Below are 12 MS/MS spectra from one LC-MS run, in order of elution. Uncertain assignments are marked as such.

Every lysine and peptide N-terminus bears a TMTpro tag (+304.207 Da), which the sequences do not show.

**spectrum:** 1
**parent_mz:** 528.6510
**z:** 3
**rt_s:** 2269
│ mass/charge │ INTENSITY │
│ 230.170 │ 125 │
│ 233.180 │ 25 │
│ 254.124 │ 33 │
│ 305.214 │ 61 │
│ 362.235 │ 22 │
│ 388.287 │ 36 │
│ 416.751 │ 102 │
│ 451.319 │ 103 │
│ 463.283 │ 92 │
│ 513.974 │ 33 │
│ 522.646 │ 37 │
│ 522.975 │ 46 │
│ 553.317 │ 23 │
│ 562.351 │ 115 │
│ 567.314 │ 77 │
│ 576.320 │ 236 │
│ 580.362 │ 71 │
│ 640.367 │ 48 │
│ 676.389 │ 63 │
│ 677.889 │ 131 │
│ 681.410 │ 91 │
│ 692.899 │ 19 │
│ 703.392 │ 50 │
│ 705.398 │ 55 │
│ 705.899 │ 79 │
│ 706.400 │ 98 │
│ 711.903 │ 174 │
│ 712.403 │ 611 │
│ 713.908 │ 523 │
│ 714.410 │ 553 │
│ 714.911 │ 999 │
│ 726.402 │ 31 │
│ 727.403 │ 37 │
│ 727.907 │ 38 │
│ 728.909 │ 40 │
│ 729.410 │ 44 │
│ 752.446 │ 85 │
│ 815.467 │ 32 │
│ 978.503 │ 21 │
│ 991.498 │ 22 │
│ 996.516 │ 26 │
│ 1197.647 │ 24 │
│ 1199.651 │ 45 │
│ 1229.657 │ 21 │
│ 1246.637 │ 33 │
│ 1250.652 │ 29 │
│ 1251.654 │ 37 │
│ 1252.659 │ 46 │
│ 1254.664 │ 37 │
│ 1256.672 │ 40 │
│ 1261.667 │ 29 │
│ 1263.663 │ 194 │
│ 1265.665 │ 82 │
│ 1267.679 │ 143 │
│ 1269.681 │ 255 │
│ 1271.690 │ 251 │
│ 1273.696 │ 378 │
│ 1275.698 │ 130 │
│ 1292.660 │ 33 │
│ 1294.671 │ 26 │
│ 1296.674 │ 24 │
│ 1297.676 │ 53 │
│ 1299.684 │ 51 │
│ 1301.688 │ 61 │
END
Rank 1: GTVNRATEK
Probability: 0.90
Bonds covered: 8 of 8 | Observed mass: 1582.931 Da
Ions assigned: {"562.351": "b3", "451.319": "y1", "416.751": "b5(2+)", "463.283": "b2", "681.410": "y3", "752.446": "y4", "567.314": "b8(2+)", "580.362": "y2", "676.389": "b4", "305.214": "tag ion", "522.975": "parent-NH3(3+)", "522.646": "parent-H2O(3+)", "815.467": "b5-NH3", "362.235": "b1"}

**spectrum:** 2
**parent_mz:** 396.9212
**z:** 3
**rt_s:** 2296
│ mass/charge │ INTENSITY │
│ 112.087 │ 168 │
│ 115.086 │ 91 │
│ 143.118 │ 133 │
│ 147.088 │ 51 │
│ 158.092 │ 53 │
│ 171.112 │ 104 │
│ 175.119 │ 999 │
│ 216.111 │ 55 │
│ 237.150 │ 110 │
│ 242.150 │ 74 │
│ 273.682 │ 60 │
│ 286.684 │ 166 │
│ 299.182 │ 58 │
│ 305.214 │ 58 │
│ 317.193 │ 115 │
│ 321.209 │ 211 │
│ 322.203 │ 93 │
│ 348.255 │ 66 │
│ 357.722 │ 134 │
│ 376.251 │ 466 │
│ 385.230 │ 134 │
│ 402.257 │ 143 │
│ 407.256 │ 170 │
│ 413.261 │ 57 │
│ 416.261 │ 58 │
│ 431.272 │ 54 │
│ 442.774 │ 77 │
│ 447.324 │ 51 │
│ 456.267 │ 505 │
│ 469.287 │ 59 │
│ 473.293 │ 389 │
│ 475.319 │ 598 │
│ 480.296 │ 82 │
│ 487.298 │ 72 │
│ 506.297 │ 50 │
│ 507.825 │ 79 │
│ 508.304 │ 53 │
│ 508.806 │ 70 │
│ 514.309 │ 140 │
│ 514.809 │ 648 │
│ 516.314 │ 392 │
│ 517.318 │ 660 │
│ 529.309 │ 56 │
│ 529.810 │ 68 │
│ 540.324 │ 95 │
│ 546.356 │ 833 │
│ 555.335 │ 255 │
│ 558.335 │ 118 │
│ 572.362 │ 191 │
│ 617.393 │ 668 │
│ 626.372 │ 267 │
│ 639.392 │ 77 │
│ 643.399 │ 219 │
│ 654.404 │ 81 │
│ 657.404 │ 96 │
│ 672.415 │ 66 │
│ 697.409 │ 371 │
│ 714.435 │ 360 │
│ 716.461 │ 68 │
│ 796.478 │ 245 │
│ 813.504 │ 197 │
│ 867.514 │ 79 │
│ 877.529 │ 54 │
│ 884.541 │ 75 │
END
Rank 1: AVAAVAARR
Probability: 0.99
Bonds covered: 7 of 8 | Taxon: Homo sapiens | Observed mass: 1187.742 Da
Ions assigned: {"175.119": "y1", "546.356": "b3", "617.393": "b4", "475.319": "b2", "456.267": "y4-NH3", "376.251": "b1", "473.293": "y4", "697.409": "y7-NH3", "714.435": "y7", "626.372": "y6-NH3", "555.335": "y5-NH3", "796.478": "y8-NH3", "643.399": "y6", "813.504": "y8", "572.362": "y5", "407.256": "y8(2+)", "112.087": "imm R-NH3", "286.684": "y5(2+)", "402.257": "y3", "385.230": "y3-NH3", "357.722": "y7(2+)", "143.118": "internal VA-CO", "237.150": "y4(2+)", "171.112": "internal VA", "322.203": "y6(2+)", "507.825": "b8(2+)", "242.150": "internal VAA", "716.461": "b5", "348.255": "a1", "305.214": "tag ion", "299.182": "internal AAR", "158.092": "y1-NH3", "447.324": "a2"}

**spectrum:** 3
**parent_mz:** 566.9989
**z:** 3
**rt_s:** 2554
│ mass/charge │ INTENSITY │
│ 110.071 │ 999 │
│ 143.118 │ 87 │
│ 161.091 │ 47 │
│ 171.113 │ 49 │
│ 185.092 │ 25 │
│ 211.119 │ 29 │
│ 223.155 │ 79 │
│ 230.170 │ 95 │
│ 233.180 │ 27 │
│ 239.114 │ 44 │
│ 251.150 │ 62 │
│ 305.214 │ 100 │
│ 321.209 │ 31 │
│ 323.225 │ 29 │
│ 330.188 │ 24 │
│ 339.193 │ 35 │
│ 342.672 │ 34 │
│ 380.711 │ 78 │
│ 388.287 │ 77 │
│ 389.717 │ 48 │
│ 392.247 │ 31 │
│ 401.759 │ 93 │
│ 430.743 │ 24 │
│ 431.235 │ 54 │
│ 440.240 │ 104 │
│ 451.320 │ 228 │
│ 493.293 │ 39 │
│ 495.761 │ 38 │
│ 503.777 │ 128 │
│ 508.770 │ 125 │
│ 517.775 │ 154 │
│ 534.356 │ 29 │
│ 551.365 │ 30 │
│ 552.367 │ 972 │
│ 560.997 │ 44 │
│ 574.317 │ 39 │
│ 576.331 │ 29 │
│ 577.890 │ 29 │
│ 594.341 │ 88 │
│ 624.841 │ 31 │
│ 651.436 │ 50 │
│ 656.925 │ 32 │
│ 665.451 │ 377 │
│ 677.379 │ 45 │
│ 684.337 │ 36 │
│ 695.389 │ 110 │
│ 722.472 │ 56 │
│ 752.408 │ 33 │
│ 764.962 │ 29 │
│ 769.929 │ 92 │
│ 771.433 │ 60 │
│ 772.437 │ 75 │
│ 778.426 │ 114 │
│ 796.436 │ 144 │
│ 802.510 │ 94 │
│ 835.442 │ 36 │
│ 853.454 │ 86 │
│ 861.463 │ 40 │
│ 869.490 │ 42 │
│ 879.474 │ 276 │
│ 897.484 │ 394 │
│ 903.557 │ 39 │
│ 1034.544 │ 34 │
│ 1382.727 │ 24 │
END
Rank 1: STPSESPRTK as its M+1 isotope
Probability: 0.90
Bonds covered: 5 of 9 | Taxon: Homo sapiens | Observed mass: 1697.975 Da (M+1 peak)
Ions assigned: {"552.367": "y2", "451.320": "y1", "305.214": "tag ion", "594.341": "y8-H2O(2+)", "677.379": "b4", "493.293": "b2", "392.247": "b1", "534.356": "y2-H2O"}

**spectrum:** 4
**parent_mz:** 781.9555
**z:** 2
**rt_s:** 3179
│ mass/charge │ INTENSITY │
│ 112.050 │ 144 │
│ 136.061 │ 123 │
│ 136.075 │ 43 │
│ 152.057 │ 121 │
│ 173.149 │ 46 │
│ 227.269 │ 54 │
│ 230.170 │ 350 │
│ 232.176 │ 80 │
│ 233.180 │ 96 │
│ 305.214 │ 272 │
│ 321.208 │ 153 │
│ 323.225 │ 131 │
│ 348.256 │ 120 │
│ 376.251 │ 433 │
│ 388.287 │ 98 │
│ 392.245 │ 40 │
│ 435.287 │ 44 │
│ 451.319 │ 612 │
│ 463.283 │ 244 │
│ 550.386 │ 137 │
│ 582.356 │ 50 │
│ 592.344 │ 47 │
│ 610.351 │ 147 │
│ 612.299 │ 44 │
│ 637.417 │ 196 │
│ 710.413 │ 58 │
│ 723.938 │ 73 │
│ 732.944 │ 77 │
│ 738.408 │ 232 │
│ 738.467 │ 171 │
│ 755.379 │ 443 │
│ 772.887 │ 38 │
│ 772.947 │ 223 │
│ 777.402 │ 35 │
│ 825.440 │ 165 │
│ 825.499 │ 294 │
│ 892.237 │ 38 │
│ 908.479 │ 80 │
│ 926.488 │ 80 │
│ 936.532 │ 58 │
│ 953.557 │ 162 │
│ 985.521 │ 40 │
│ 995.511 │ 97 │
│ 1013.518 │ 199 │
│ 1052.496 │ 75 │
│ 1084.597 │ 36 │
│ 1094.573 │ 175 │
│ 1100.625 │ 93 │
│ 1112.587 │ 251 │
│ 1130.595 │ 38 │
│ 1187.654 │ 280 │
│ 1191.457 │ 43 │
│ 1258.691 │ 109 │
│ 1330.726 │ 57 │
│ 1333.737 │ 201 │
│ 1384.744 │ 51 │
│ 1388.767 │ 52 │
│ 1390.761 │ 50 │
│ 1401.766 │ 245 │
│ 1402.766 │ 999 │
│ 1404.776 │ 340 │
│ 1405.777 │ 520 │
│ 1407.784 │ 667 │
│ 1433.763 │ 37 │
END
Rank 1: ASFQSTSVK
Probability: 0.99
Bonds covered: 8 of 8 | Taxon: Homo sapiens | Observed mass: 1561.896 Da
Ions assigned: {"451.319": "y1", "376.251": "b1", "825.499": "y5", "1187.654": "y8", "305.214": "tag ion", "1112.587": "b8", "463.283": "b2", "738.408": "b4", "772.947": "parent-H2O(2+)", "1013.518": "b7", "637.417": "y3", "1094.573": "b8-H2O", "738.467": "y4", "825.440": "b5", "953.557": "y6", "610.351": "b3", "550.386": "y2", "348.256": "a1", "995.511": "b7-H2O", "1100.625": "y7", "926.488": "b6", "908.479": "b6-H2O", "936.532": "y6-NH3", "710.413": "a4", "582.356": "a3", "592.344": "b3-H2O", "435.287": "a2", "985.521": "a7", "1084.597": "a8"}

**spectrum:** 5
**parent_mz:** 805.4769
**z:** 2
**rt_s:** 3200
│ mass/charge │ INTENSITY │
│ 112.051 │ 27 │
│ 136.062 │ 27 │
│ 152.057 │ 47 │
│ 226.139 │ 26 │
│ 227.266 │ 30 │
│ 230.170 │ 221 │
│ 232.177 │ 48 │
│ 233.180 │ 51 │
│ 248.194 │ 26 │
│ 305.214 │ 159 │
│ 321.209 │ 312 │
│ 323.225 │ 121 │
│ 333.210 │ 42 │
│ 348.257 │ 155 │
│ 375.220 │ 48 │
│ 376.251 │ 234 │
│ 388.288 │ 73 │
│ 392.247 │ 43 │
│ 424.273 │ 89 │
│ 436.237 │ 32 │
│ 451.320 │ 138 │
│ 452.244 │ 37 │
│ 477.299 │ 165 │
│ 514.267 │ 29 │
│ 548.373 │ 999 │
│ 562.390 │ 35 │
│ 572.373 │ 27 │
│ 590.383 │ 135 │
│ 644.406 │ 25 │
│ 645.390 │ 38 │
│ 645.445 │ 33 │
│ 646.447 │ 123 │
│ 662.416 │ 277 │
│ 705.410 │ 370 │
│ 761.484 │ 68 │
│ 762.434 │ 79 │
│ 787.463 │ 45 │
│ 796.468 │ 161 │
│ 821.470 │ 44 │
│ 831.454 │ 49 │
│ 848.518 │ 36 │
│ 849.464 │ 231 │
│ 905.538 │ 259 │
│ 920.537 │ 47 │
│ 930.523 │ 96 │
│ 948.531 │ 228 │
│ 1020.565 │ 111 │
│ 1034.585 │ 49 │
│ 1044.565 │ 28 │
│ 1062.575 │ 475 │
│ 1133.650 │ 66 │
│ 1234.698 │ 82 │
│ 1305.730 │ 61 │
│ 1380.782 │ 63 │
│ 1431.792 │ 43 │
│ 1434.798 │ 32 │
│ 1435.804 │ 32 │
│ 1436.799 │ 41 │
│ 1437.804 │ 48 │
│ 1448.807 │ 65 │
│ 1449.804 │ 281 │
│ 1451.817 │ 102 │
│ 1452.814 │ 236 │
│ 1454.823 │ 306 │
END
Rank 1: ATIDGSVNPK
Probability: 0.99
Bonds covered: 9 of 9 | Taxon: Homo sapiens | Observed mass: 1608.939 Da
Ions assigned: {"548.373": "y2", "1062.575": "b8", "705.410": "b4", "662.416": "y3", "905.538": "y6", "376.251": "b1", "849.464": "b6", "948.531": "b7", "477.299": "b2", "796.468": "parent-H2O(2+)", "305.214": "tag ion", "348.257": "a1", "451.320": "y1", "590.383": "b3", "1020.565": "y7", "930.523": "b7-H2O", "1234.698": "y9", "762.434": "b5", "761.484": "y4", "1133.650": "y8", "831.454": "b6-H2O", "1034.585": "a8", "920.537": "a7", "821.470": "a6", "645.390": "y3-NH3", "848.518": "y5", "562.390": "a3", "1044.565": "b8-H2O", "572.373": "b3-H2O", "644.406": "y3-H2O"}

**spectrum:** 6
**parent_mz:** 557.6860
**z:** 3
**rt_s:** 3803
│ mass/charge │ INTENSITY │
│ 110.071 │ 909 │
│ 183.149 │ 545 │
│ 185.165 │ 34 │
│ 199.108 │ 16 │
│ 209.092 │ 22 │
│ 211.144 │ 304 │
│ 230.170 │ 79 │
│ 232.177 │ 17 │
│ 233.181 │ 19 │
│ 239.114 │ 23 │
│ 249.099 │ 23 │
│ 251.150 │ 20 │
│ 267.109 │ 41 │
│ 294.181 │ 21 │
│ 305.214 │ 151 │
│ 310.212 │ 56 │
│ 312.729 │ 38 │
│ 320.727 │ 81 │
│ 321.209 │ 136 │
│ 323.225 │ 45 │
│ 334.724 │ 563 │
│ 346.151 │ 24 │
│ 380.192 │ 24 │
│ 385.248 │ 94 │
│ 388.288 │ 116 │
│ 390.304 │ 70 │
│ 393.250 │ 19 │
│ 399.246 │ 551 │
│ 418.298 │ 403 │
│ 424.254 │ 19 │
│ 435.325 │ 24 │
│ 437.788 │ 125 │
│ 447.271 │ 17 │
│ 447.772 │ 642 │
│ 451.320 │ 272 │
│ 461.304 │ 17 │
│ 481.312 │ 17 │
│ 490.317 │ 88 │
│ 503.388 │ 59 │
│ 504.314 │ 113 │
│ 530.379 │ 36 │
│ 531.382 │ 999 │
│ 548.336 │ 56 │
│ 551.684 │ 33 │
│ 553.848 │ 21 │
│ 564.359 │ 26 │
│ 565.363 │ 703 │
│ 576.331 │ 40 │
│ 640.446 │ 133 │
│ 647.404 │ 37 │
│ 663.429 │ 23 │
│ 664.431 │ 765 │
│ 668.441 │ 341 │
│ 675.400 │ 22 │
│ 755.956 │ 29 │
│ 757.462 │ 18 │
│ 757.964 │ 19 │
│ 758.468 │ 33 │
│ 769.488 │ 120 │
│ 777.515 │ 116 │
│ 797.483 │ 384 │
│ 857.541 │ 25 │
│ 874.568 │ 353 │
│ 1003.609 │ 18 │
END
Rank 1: LLHEPIVNK
Probability: 0.99
Bonds covered: 8 of 8 | Taxon: Homo sapiens | Observed mass: 1670.036 Da
Ions assigned: {"531.382": "b2", "110.071": "imm H", "664.431": "y3", "565.363": "y2", "447.772": "b5(2+)", "334.724": "b3(2+)", "399.246": "b4(2+)", "183.149": "internal PI-CO", "418.298": "b1", "797.483": "b4", "874.568": "y5", "668.441": "b3", "211.144": "internal PI", "451.320": "y1", "305.214": "tag ion", "640.446": "a3", "437.788": "y5(2+)", "769.488": "a4", "777.515": "y4", "504.314": "b6(2+)", "390.304": "a1", "503.388": "a2", "310.212": "internal PIV", "548.336": "y2-NH3", "267.109": "internal HE", "647.404": "y3-NH3", "551.684": "parent-H2O(3+)", "857.541": "y5-NH3", "380.192": "internal LHE", "249.099": "internal HE-H2O", "239.114": "internal HE-CO", "553.848": "b7(2+)", "251.150": "internal LH", "424.254": "internal PIVN", "1003.609": "y6"}

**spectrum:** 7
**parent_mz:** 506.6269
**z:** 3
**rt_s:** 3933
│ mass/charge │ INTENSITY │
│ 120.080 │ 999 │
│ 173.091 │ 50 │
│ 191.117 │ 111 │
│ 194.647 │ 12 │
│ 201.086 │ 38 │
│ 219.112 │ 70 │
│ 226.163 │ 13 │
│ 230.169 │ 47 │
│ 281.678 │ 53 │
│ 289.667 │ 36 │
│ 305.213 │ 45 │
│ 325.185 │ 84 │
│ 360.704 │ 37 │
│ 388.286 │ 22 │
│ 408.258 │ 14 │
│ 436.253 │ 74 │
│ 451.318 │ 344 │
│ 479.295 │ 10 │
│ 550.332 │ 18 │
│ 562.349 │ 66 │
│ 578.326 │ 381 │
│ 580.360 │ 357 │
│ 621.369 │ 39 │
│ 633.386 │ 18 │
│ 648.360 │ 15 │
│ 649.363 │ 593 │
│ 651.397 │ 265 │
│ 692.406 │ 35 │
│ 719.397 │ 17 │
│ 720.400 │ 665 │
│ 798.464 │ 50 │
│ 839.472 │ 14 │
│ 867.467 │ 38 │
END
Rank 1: MAAAAFAEK
Probability: 0.99
Bonds covered: 7 of 8 | Taxon: Homo sapiens | Observed mass: 1516.859 Da
Ions assigned: {"120.080": "imm F", "720.400": "b5", "649.363": "b4", "578.326": "b3", "580.360": "y2", "451.318": "y1", "651.397": "y3", "191.117": "internal AF-CO", "436.253": "b1", "219.112": "internal AF", "562.349": "y2-H2O", "281.678": "y2-H2O(2+)", "173.091": "internal AE-CO", "798.464": "y4", "305.213": "tag ion", "621.369": "a4", "201.086": "internal AE", "867.467": "b6", "692.406": "a5", "550.332": "a3", "633.386": "y3-H2O", "408.258": "a1", "839.472": "a6", "226.163": "y1(2+)", "479.295": "a2"}

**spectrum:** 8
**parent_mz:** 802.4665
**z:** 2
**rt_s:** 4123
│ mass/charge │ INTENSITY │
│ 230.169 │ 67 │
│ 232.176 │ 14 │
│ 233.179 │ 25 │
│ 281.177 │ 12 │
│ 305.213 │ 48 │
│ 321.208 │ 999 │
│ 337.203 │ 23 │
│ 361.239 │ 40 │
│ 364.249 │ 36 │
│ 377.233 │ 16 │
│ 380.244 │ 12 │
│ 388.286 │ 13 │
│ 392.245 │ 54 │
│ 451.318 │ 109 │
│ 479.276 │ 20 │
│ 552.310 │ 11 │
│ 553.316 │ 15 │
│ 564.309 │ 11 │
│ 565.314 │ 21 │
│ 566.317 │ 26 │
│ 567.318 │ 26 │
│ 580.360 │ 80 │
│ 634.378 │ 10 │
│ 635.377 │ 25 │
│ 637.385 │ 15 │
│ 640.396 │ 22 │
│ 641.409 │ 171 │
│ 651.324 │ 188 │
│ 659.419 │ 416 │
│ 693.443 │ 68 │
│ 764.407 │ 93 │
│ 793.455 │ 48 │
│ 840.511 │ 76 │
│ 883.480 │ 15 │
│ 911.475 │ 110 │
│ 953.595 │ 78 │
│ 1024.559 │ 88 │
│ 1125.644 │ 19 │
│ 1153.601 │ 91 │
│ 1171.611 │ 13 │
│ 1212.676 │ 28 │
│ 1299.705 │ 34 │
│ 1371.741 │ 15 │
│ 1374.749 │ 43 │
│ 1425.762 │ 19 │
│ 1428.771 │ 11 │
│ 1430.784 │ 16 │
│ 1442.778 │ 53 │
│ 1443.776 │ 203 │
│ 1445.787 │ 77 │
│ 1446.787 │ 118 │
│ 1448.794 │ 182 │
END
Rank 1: SRSEFLEK
Probability: 0.90
Bonds covered: 6 of 7 | Taxon: Homo sapiens | Observed mass: 1602.918 Da
Ions assigned: {"451.318": "y1", "580.360": "y2", "840.511": "y4", "693.443": "y3", "392.245": "b1", "793.455": "parent-H2O(2+)", "305.213": "tag ion", "364.249": "a1", "1212.676": "y7", "635.377": "b3"}

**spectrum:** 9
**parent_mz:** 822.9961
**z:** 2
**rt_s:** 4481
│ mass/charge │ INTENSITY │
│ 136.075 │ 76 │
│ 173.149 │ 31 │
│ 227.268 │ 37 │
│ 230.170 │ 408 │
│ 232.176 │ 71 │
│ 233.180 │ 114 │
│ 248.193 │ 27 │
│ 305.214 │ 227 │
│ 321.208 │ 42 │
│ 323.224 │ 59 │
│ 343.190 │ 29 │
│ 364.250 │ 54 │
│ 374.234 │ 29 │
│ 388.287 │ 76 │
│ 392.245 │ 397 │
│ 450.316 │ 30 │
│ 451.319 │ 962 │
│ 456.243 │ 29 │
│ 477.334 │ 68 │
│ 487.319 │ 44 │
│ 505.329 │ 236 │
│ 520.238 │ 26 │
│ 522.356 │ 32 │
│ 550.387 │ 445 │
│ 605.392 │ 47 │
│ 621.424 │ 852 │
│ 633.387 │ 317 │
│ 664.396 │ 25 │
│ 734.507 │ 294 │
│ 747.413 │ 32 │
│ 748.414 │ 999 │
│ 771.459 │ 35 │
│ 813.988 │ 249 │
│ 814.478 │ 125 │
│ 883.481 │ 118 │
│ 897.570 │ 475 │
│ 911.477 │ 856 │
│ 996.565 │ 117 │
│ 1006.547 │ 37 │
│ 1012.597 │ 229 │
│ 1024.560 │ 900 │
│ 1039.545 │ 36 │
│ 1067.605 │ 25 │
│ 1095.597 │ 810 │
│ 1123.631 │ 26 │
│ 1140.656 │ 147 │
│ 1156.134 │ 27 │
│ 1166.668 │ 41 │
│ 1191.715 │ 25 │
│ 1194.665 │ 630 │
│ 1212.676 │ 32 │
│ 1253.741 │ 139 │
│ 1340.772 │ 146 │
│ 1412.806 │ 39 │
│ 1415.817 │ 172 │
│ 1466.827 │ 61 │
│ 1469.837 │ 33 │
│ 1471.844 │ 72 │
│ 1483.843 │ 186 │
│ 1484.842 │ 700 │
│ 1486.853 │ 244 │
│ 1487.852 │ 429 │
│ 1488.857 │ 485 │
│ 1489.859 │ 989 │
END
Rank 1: SLQDYIAVK
Probability: 0.99
Bonds covered: 8 of 8 | Taxon: Homo sapiens | Observed mass: 1643.978 Da
Ions assigned: {"748.414": "b4", "451.319": "y1", "1024.560": "b6", "911.477": "b5", "621.424": "y3", "1095.597": "b7", "1194.665": "b8", "897.570": "y5", "550.387": "y2", "392.245": "b1", "633.387": "b3", "734.507": "y4", "813.988": "parent-H2O(2+)", "505.329": "b2", "1012.597": "y6", "305.214": "tag ion", "1140.656": "y7", "1253.741": "y8", "814.478": "parent-NH3(2+)", "883.481": "a5", "996.565": "a6", "136.075": "imm Y", "477.334": "a2", "364.250": "a1", "605.392": "a3", "487.319": "b2-H2O", "1166.668": "a8", "1006.547": "b6-H2O", "1123.631": "y7-NH3", "520.238": "internal LQDY", "1067.605": "a7"}

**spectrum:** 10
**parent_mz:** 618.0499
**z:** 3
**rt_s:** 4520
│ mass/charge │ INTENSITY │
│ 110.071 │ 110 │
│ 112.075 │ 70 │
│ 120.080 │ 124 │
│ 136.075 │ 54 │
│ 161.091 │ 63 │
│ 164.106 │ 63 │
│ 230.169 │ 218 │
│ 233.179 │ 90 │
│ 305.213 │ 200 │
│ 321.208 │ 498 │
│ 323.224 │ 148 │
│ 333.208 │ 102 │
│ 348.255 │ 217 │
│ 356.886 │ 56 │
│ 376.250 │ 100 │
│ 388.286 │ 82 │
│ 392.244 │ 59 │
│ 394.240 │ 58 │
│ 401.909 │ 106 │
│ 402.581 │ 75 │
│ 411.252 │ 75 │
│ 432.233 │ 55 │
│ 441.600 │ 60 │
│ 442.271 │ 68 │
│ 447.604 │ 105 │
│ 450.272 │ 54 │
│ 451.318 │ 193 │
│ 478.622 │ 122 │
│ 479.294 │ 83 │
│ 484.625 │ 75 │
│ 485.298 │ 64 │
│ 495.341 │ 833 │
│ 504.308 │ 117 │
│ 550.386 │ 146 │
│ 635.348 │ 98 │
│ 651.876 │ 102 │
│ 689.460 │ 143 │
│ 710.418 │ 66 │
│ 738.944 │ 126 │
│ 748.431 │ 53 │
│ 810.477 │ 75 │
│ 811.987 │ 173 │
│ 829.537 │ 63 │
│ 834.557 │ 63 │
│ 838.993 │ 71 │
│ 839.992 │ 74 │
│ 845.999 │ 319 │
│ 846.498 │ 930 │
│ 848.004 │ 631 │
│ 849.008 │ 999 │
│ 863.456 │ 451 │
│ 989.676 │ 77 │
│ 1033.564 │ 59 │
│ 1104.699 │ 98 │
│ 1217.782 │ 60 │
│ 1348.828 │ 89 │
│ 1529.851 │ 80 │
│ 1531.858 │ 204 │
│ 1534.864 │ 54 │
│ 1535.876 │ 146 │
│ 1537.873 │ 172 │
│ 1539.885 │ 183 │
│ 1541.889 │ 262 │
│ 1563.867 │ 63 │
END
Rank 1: AQMLDVAIRVK
Probability: 0.99
Bonds covered: 8 of 10 | Taxon: Homo sapiens | Observed mass: 1851.128 Da
Ions assigned: {"495.341": "y6(2+)", "863.456": "b5", "348.255": "a1", "305.213": "tag ion", "451.318": "y1", "550.386": "y2", "689.460": "y3-NH3", "738.944": "y10(2+)", "504.308": "b2", "651.876": "b9(2+)", "376.250": "b1", "1104.699": "y7", "635.348": "b3", "1348.828": "y9", "989.676": "y6", "1217.782": "y8", "1033.564": "b7", "748.431": "b4"}

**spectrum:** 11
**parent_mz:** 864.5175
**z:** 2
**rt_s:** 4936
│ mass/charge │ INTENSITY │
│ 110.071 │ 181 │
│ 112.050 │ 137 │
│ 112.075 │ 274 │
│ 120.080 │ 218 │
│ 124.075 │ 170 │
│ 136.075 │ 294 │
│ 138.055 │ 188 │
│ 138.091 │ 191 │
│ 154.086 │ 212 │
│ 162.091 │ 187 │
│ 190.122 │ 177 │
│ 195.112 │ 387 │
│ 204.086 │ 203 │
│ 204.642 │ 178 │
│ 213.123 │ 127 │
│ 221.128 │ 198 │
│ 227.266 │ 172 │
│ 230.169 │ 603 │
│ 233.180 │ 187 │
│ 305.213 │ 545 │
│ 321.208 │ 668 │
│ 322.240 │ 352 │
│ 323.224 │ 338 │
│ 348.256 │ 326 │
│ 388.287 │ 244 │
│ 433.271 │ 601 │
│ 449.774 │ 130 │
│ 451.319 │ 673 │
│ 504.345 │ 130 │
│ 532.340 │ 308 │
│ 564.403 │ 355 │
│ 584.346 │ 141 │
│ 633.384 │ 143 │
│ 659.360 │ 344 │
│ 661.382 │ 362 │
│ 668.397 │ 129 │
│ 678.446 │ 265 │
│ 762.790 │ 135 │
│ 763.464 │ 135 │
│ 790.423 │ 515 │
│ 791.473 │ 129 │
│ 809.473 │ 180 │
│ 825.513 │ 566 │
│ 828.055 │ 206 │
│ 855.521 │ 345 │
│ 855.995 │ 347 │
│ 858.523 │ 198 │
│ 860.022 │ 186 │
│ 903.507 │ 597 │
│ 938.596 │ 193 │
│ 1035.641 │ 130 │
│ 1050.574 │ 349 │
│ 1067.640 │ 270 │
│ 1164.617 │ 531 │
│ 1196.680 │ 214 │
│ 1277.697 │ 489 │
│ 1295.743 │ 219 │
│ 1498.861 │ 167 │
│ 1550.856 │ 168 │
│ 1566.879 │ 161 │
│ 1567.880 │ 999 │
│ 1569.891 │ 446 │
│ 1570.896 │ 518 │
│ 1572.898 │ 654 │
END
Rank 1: QVEEIFNLK
Probability: 0.99
Bonds covered: 8 of 8 | Taxon: Homo sapiens | Observed mass: 1727.020 Da
Ions assigned: {"451.319": "y1", "433.271": "b1", "903.507": "b5", "825.513": "y4", "305.213": "tag ion", "1164.617": "b7", "790.423": "b4", "1277.697": "b8", "661.382": "b3", "564.403": "y2", "1050.574": "b6", "855.995": "parent-NH3(2+)", "532.340": "b2", "1067.640": "y6", "678.446": "y3", "1295.743": "y8", "120.080": "imm F", "1196.680": "y7", "938.596": "y5", "633.384": "a3", "504.345": "a2"}

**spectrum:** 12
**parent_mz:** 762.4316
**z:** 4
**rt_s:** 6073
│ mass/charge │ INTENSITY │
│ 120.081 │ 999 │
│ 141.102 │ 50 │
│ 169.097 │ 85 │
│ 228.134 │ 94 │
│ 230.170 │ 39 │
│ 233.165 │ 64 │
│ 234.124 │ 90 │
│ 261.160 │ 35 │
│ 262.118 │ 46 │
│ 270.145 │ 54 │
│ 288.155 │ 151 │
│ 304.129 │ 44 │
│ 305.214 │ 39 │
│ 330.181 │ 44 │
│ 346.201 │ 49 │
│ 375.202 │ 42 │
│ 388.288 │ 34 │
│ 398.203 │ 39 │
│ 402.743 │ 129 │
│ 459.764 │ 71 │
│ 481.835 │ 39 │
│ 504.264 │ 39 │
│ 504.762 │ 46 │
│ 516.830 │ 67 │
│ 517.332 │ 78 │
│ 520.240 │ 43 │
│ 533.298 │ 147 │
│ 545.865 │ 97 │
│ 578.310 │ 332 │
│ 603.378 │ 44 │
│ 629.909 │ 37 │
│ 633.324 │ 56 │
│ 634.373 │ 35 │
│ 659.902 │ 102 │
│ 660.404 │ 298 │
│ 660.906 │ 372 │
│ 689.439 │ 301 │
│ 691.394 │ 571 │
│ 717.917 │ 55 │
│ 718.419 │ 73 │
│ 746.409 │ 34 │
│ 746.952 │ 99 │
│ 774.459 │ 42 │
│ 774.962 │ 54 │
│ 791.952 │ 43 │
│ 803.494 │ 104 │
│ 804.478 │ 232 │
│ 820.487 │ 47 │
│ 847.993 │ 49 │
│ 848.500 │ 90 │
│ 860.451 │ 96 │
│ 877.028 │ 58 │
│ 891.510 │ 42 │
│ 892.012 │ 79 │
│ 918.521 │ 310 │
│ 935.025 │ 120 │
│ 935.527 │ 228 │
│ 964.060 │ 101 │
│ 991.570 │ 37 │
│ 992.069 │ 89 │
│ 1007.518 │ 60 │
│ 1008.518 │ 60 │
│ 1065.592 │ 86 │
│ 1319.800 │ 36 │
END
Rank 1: not identified
Observed mass: 3045.697 Da

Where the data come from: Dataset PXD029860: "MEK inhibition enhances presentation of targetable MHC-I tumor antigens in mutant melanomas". The sample was sourced from Homo sapiens. MHC-I peptide immunoprecipitation from melanoma cell lines treated with MEK inhibitors (binimetinib or trametinib), multiplexed quantitative LC-MS/MS on Orbitrap Q Exactive HF-X or Orbitrap Exploris 480. Experimental condition: strain: SK-MEL-28; material: melanoma cells. The protease used was trypsin. MS2 spectra: HCD, acquired on Orbitrap Exploris 480.